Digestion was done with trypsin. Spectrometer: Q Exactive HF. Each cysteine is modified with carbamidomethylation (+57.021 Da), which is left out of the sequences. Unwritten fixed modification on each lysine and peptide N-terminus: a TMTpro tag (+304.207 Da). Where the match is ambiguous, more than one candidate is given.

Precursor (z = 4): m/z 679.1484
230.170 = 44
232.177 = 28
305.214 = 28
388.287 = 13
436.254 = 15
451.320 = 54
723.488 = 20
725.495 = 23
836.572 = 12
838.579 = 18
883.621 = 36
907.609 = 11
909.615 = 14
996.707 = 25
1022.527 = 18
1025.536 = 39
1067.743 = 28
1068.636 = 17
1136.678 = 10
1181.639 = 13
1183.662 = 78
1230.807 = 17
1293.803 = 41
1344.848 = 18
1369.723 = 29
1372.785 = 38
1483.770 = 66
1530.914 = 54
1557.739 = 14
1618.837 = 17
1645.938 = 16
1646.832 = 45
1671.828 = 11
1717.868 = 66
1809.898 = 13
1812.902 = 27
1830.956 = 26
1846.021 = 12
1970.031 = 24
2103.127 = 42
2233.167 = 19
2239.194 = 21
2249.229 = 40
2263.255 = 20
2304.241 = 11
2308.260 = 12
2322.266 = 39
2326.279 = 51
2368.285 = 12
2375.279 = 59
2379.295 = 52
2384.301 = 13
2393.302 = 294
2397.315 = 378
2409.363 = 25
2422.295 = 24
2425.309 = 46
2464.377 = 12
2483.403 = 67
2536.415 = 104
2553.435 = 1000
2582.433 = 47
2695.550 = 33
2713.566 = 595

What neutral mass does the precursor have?
2712.564 Da = 4 × (m/z − 1.00728).

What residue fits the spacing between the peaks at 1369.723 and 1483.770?
The step is 114.047; asparagine (N) has residue mass 114.043 and matches it.

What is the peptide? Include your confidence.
{"MKAEDGENYAIKK": "secure, 99%"}

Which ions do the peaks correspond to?
- tag ion, 305.21
- b1, 436.25
- y1, 451.32
- y2, 883.62
- y3, 996.71
- y4, 1067.74
- b4, 1068.64
- b5, 1183.66
- y5, 1230.81
- y6, 1344.85
- b7, 1369.72
- b8, 1483.77
- y8, 1530.91
- a9, 1618.84
- y9, 1645.94
- b9, 1646.83
- b10, 1717.87
- b11, 1830.96
- y11, 1846.02
- b12, 2263.26
- precursor, 2713.57

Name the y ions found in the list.
y1, y2, y3, y4, y5, y6, y8, y9 and y11.

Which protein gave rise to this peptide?
Tubulin-specific chaperone A (Tbca, Q6PEC1), residues 40 to 52 (shared; other genes: 1).